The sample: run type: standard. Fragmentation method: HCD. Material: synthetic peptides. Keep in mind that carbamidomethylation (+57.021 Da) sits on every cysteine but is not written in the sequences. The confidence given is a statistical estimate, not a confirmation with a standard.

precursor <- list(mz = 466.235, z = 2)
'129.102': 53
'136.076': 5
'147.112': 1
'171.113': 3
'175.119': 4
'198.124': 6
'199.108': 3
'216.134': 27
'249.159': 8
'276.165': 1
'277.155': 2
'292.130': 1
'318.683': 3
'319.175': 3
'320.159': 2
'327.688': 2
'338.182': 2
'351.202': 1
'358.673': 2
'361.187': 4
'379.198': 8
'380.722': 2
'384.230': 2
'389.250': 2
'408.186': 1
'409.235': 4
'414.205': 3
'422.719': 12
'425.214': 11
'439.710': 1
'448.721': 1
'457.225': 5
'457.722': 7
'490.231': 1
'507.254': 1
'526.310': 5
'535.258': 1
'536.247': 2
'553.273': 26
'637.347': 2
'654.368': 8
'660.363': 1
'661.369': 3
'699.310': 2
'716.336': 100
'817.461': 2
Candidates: {"SKYQSYR": 0.99}
Matched intensity: 68% | Bond coverage: 6 of 6 | Residues the ladder does not order: none
Matched peaks:
* 136.08 = Imm-Y
* 175.12 = y1
* 198.12 = b2-H2O
* 199.11 = b2-NH3
* 216.13 = b2
* 292.13 = int. YQ
* 338.18 = y2
* 351.20 = a3
* 358.67 = y5++
* 361.19 = b3-H2O
* 379.20 = b3
* 408.19 = y3-NH3
* 414.21 = y6-NH3++
* 422.72 = y6++
* 425.21 = y3
* 457.23 = precursor-H2O++
* 457.72 = precursor-NH3++
* 490.23 = b4-NH3
* 507.25 = b4
* 535.26 = y4-H2O
* 536.25 = y4-NH3
* 553.27 = y4
* 699.31 = y5-NH3
* 716.34 = y5